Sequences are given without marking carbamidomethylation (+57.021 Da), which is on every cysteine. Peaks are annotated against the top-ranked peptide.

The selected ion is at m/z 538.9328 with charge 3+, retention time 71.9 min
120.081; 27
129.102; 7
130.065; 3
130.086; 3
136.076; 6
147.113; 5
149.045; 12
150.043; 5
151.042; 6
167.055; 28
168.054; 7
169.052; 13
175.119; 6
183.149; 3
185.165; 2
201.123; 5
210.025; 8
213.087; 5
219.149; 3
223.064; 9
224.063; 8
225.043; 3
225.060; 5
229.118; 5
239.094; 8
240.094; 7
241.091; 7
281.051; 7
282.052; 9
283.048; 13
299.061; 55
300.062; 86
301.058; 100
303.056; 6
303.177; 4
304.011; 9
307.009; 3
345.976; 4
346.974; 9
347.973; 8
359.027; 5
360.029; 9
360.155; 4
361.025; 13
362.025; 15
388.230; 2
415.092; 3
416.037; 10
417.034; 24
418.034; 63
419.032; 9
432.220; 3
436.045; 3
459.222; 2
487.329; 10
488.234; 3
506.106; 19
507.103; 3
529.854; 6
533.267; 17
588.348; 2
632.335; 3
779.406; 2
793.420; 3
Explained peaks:
y1 +R: 175.119
y3 +GA: 303.177
y4 +E: 432.220
y5 +T: 533.267
y6 +V: 632.335
y7 +F: 779.406
b2 +VE: 229.118
b4-H2O: 459.222
a2: 201.123
Imm-F: 120.081
Rank 1: VEFTFPDFVTEGAR [90%]
Modifications: none
Formula: C75H107N17O23
Precursor error: +2.5 ppm
Share of listed intensity explained: 10%
Bonds covered: 7 of 13
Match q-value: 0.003
Protein's organism: Homo sapiens
Observed mass: 1613.777 Da
Residues whose order the peaks leave open: V1-E2, F3-D7, G12-A13

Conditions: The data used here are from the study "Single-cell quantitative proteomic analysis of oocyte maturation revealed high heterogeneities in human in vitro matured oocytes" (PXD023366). The specimen is from Homo sapiens. Sample details: material: oocyte (single cell); time: metaphase II; treatment: in vivo maturation. Protease: trypsin. Data were collected with HCD fragmentation on Q Exactive HF.